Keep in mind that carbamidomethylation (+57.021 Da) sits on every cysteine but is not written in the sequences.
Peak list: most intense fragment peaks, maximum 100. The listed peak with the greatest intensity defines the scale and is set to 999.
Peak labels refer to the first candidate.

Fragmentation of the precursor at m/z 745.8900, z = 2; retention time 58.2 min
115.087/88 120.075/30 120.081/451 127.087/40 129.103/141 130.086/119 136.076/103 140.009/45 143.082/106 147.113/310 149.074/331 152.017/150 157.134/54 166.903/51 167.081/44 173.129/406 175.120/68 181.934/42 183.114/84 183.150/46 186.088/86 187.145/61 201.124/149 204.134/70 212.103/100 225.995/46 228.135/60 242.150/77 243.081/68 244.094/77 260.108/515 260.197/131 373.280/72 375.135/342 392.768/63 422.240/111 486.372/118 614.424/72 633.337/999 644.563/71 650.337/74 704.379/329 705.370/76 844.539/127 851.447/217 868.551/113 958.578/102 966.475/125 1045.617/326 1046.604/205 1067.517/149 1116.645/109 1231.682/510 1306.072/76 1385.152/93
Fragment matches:
147.113 y(1) +K
260.197 y(2) +L
373.280 y(3) +L
486.372 y(4) +L
614.424 y(5) +Q
844.539 y(7) +VM
958.578 y(8) +N
1045.617 y(9) +S
1116.645 y(10) +A
1231.682 y(11) +D
260.108 b(2) +MQ
375.135 b(3) +D
129.103 y(1)-H2O
130.086 y(1)-NH3
243.081 b(2)-NH3
Top hit: MQDASNVMQLLLK
Posterior probability: 99%
PTMs: none | Share of listed intensity explained: 35% | Protein: Ran-binding protein 6 (RANBP6, O60518) | Residues: 582-594 | Organism: Homo sapiens | Observed mass: 1489.765 Da | Residues the ladder does not order: M1-Q2, V7-M8

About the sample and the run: Source species: Homo sapiens. Fragmented by HCD.